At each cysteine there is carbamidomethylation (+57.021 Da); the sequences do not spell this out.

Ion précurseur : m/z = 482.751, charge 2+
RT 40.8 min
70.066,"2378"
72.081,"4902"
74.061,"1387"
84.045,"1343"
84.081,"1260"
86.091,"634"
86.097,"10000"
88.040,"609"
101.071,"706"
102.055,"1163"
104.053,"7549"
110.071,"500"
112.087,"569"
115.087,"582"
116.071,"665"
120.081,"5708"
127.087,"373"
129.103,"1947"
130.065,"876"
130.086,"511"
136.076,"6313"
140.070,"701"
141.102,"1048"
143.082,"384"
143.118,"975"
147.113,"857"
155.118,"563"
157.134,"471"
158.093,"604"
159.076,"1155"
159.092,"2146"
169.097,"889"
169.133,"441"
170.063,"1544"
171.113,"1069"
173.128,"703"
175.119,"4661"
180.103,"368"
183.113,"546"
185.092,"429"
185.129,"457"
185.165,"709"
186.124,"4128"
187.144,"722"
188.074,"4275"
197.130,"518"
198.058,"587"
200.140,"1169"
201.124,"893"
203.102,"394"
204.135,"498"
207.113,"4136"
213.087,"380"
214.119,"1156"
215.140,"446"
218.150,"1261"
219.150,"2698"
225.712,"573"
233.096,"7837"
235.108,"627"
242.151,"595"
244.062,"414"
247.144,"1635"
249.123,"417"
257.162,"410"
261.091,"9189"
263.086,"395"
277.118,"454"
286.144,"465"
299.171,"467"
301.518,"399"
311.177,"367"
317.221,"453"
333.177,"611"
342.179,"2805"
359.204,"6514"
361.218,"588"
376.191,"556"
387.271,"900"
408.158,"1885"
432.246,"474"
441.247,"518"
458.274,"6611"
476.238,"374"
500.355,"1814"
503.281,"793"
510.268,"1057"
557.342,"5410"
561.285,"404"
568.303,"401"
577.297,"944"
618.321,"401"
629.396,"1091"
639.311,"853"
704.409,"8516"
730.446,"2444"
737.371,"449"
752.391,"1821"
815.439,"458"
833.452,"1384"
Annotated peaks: 175.12 y1 +R; 359.20 y3 +PS; 458.27 y4 +V; 557.34 y5 +V; 704.41 y6 +F; 833.45 y7 +E; 261.09 b2 +ME; 408.16 b3 +F; 158.09 y1-NH3; 342.18 y3-NH3; 441.25 y4-NH3; 815.44 y7-H2O; 233.10 a2; 169.13 VP-CO internal; 185.09 PS internal; 197.13 VP internal; 219.15 FV-CO internal; 247.14 FV internal; 249.12 EF-CO internal; 277.12 EF internal; 70.07 Imm-P; 72.08 Imm-V; 84.05 Imm-E-H2O; 102.06 Imm-E; 104.05 Imm-M; 112.09 Imm-R-NH3; 120.08 Imm-F
Proposed sequence: MEFVVPSR (prob. 0.99)
PTMs: none; Elemental formula: C43H69N11O12S; Calculated mass: 963.4848 Da; Bonds covered: 6 of 7; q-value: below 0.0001; Residues whose order the peaks leave open: P6-S7

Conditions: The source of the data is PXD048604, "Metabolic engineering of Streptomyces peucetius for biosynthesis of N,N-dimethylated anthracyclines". Source species: Streptomyces peucetius subsp. caesius. The industrial Streptomyces peucetius strain G001 was engineered with aclarubicin and rhodomycin pathway genes and a dnrS deletion to produce N,N-dimethylated anthracyclines. Label-free quantitative proteomics of the engineered strain MAG304, grown in E1 medium and harvested after 2, 3 or 4 days, was used to check whether the P450 DoxA is abundant enough. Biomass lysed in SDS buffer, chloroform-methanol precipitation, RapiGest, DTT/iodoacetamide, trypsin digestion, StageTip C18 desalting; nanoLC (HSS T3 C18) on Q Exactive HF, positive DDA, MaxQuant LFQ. Protease used: trypsin. Measured on Q Exactive HF (HCD).